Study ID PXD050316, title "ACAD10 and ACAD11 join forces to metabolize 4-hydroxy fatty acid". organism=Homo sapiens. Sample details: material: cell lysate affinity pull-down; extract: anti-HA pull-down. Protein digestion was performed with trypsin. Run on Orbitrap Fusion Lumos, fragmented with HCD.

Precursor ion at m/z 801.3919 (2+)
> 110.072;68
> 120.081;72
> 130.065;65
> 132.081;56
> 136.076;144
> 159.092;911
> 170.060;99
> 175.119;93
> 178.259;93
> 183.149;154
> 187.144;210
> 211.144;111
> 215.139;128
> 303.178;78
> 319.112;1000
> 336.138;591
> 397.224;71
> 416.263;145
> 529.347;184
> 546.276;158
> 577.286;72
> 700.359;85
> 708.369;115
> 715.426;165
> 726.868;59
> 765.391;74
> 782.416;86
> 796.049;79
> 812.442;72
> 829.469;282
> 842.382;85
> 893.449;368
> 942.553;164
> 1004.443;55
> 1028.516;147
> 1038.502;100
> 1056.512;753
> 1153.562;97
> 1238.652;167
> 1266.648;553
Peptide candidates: {"TLLDQHGQYPIWM": "99%"}
Molecular formula: C74H108N18O20S
Explained intensity: 63%
Bond coverage: 8 of 12
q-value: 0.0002
Source protein: Protein LLP homolog (LLPH, Q9BRT6)
Taxon: Homo sapiens
Precursor neutral mass: 1600.769 Da
Cleavage: one end was not made by the enzyme
Order not fixed by the main ion series: T1-L2, L3-H6
Fragment matches:
336.14	y2 +WM
546.28	y4 +PI
215.14	b2 +TL
708.37	b6
765.39	b7 +G
893.45	b8 +Q
1056.51	b9 +Y
1153.56	b10 +P
577.29	b10^2
1266.65	b11 +I
726.87	b12^2 +W
1038.50	b9-H2O
187.14	a2
1028.52	a9
1238.65	a11
183.15	int. PI-CO
211.14	int. PI
397.22	int. PIW
110.07	Imm-H
136.08	Imm-Y
159.09	Imm-W